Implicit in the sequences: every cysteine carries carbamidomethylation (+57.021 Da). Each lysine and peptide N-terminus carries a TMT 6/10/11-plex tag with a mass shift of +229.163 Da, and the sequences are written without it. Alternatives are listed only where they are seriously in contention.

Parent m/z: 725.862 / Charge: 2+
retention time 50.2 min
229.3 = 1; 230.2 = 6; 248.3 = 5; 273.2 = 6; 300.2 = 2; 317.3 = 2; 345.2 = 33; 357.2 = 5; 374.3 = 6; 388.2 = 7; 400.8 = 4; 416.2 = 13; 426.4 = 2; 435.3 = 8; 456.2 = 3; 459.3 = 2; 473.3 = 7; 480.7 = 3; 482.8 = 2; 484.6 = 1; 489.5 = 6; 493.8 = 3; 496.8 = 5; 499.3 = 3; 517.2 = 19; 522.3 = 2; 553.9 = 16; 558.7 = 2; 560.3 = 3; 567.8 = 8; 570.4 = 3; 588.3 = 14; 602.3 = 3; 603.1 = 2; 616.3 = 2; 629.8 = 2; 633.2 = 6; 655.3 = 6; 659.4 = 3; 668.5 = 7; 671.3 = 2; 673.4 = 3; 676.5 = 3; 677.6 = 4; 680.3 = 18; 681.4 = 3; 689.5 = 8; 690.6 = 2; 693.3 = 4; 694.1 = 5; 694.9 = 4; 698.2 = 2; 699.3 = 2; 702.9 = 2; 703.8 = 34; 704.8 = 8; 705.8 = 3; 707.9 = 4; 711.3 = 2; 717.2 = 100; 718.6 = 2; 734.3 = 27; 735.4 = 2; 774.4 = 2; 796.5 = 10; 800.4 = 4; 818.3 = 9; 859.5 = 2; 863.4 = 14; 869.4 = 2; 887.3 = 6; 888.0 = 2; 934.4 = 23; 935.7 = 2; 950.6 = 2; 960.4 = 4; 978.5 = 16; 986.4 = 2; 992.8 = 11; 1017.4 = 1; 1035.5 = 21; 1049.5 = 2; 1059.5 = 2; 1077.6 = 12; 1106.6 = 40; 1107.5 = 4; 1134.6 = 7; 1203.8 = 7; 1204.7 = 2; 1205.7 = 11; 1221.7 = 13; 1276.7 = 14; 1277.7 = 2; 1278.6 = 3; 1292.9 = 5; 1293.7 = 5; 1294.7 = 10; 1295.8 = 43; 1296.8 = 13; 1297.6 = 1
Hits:
- DATAETCVGAAR [near certain]
Explained intensity: 57%
Bonds covered: 11 of 11
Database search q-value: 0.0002
Observed mass: 1449.709 Da
Residues the ladder does not order: none
Annotated peaks: b1 at 345.2, y4-NH3 at 357.2, y4 at 374.3, a2 at 388.2, b2 at 416.2, y5 at 473.3, b3-H2O at 499.3, b3 at 517.2, y11(2+) at 553.9, a4 at 560.3, b4-H2O at 570.4, b4 at 588.3, y6 at 633.2, a5 at 689.5, p-H2O(2+) at 717.2, y7 at 734.3, y7 iso1 at 735.4, b6-H2O at 800.4, b6 at 818.3, y8 at 863.4, y9 at 934.4, b7-H2O at 960.4, b7 at 978.5, y10 at 1035.5, b8-H2O at 1059.5, b8 at 1077.6, y11 at 1106.6, y11 iso1 at 1107.5, b9 at 1134.6, b10 at 1205.7, b11 at 1276.7, b11 iso1 at 1277.7

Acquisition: The sample was prepared from Paratrimastix pyriformis. The sample: material: cells; tmt channels: differential centrifugation subcellular fractions (LOPIT). Digested with trypsin. Instrument = Orbitrap Fusion; fragmentation = CID. Expect fragment mass errors of up to 0.5 m/z.